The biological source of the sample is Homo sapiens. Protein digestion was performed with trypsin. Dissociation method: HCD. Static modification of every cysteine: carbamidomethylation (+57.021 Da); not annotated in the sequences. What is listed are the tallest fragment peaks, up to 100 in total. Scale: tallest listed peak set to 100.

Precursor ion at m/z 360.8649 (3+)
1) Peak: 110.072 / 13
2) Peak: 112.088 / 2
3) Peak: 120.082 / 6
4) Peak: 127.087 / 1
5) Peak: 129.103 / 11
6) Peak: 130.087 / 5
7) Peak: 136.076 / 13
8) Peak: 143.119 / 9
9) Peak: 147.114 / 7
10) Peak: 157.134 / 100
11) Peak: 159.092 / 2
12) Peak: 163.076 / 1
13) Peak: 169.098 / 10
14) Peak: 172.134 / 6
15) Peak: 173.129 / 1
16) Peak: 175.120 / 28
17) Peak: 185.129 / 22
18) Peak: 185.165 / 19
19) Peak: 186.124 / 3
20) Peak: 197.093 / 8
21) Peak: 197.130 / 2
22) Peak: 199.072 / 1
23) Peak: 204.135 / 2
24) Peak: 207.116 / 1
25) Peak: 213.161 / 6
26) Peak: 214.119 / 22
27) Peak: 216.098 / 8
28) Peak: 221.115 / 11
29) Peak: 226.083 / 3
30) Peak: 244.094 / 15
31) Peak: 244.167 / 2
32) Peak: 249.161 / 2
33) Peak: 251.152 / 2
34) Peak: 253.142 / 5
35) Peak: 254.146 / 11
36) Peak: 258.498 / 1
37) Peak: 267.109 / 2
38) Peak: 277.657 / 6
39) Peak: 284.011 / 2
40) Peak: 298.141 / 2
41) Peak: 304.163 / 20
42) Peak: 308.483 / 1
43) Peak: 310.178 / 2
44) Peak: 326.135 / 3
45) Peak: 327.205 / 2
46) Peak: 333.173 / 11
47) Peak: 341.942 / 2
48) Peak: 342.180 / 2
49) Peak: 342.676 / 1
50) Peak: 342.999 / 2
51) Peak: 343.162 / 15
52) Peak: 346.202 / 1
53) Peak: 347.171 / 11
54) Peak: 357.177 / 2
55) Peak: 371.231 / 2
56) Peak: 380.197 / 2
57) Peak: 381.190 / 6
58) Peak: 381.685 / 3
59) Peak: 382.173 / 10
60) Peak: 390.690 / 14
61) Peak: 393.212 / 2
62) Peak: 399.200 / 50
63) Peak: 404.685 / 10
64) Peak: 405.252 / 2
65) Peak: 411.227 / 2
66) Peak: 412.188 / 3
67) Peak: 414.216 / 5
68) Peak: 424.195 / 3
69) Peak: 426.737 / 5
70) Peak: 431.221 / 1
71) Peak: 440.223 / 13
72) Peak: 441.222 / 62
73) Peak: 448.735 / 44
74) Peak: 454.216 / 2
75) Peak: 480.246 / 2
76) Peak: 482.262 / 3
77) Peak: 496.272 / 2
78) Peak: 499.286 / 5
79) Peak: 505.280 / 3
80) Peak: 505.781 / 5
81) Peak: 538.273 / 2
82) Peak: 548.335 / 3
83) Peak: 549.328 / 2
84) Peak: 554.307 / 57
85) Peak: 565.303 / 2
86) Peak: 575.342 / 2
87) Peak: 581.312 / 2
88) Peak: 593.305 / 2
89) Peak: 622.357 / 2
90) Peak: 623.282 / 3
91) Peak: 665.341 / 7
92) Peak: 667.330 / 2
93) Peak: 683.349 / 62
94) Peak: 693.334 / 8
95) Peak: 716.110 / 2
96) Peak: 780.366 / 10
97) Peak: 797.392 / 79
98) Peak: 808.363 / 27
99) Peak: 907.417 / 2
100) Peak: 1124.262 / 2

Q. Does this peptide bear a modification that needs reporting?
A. Yes, as follows: deamidation on Q5.

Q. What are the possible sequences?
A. ALVNQ[+0.9840]LHER (0.99)

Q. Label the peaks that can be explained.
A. [(157.134, "a2"), (797.392, "y6"), (441.222, "y3"), (683.349, "y5"), (554.307, "y4"), (399.200, "y6²⁺"), (448.735, "y7²⁺"), (175.120, "y1"), (185.129, "b2"), (214.119, "VN internal"), (304.163, "y2"), (185.165, "LV-CO internal"), (343.162, "VNQ[+0.9840] internal"), (244.094, "NQ[+0.9840] internal"), (390.690, "y6-NH3²⁺"), (110.072, "H immonium"), (440.223, "y7-NH3²⁺"), (221.115, "y3²⁺"), (333.173, "y5-H2O²⁺"), (780.366, "y6-NH3"), (216.098, "NQ[+0.9840]-CO internal"), (665.341, "y5-H2O"), (277.657, "y4²⁺"), (213.161, "LV internal"), (424.195, "y3-NH3"), (186.124, "VN-CO internal"), (505.280, "y8²⁺"), (251.152, "LH internal"), (380.197, "Q[+0.9840]LH internal"), (622.357, "b6-H2O"), (267.109, "HE internal"), (496.272, "y8-H2O²⁺"), (357.177, "NQ[+0.9840]L internal"), (327.205, "LVN internal"), (112.088, "R-NH3 immonium"), (342.180, "y5²⁺")]